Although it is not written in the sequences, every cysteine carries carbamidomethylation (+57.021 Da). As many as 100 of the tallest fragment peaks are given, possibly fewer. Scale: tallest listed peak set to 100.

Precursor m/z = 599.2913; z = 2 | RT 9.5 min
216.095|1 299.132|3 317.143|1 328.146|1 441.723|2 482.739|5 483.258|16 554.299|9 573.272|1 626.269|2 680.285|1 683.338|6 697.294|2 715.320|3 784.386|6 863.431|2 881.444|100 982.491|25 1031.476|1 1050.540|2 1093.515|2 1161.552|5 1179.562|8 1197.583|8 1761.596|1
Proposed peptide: NTTPTEAPGPGR, probability 99%
Precursor mass error: -8.8 ppm | Matched intensity: 84% | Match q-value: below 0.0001 | From protein: Mitochondrial import inner membrane translocase subunit TIM50 (PDIGIT_LOCUS7857, A0A9W4XK09) | Location: 84-95 | Protein's organism: Periconia digitata | Observed mass: 1196.568 Da
What each peak is:
ion	m/z
y5	483.258
y6 +A	554.299
y7 +E	683.338
y8 +T	784.386
y9 +P	881.444
y10 +T	982.491
b2 +NT	216.095
b3 +T	317.143
b7	715.320
y9-H2O	863.431
y10-H2O^2	482.739
b3-H2O	299.132
b6-H2O	626.269
PTE internal	328.146

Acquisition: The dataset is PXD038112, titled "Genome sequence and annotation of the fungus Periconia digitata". Sample from Periconia digitata. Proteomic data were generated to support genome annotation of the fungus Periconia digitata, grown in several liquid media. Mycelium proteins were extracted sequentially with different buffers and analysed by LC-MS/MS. Experimental condition: strain: Y3 (CNCM I-4278); material: mycelium. The peptides result from digestion with trypsin. The mass spectrometer was timsTOF Pro.